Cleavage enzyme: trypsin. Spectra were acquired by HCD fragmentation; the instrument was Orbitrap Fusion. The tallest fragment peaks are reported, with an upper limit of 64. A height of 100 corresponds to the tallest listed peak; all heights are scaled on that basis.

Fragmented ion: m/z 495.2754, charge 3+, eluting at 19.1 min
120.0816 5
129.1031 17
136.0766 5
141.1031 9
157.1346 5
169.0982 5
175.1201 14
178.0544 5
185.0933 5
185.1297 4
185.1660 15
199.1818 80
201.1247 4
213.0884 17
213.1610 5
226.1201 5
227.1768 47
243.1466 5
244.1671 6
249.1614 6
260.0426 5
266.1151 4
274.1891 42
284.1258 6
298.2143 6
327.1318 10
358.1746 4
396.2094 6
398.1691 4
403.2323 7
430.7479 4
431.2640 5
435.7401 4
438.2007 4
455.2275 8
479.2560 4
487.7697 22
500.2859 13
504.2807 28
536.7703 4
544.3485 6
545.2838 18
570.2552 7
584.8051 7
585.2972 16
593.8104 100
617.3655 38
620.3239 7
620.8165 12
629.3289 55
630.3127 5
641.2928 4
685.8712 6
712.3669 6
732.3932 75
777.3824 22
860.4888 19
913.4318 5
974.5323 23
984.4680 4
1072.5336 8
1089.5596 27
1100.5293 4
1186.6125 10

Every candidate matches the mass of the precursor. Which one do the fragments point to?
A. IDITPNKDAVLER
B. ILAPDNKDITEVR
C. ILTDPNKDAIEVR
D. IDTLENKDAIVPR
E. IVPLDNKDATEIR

ILAPDNKDITEVR, candidate B.

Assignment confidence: 99%
Matched peaks:
m/z 141.1031: internal AP-CO
m/z 157.1346: internal LA-CO
m/z 169.0982: internal AP
m/z 175.1201: y1
m/z 185.0933: internal PD-CO
m/z 185.1297: internal LA
m/z 199.1818: a2
m/z 213.0884: internal PD
m/z 227.1768: b2
m/z 243.1466: internal NK
m/z 274.1891: y2
m/z 284.1258: internal APD
m/z 298.2143: b3
m/z 327.1318: internal PDN
m/z 358.1746: internal DNK
m/z 396.2094: y10(3+)
m/z 398.1691: internal APDN
m/z 403.2323: y3
m/z 430.7479: y7(2+)
m/z 455.2275: internal PDNK
m/z 479.2560: y8-NH3(2+)
m/z 487.7697: y8(2+)
m/z 504.2807: y4
m/z 536.7703: y9-NH3(2+)
m/z 545.2838: y9(2+)
m/z 570.2552: internal PDNKD
m/z 584.8051: y10-H2O(2+)
m/z 585.2972: y10-NH3(2+)
m/z 593.8104: y10(2+)
m/z 617.3655: y5
m/z 620.3239: y11-H2O(2+)
m/z 620.8165: y11-NH3(2+)
m/z 629.3289: y11(2+)
m/z 685.8712: y12(2+)
m/z 732.3932: y6
m/z 860.4888: y7
m/z 974.5323: y8
m/z 1072.5336: y9-NH3
m/z 1089.5596: y9
m/z 1186.6125: y10